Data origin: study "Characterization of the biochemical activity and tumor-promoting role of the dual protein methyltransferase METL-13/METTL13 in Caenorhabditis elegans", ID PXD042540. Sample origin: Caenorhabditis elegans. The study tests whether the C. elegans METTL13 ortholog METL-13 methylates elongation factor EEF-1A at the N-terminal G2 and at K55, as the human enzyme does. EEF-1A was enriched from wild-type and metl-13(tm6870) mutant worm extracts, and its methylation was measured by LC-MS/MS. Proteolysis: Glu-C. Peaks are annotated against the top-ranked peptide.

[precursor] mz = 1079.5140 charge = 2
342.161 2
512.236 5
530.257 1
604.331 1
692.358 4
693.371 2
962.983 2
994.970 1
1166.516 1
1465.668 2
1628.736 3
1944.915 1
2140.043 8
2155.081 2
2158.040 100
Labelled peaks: y5 (604.33), y17 (1944.92), b5 (530.26), precursor (2158.04)
Suggested sequence: NVQSTPEPNQAWTTQLKTD
Match confidence: toss-up
Competing matches: none found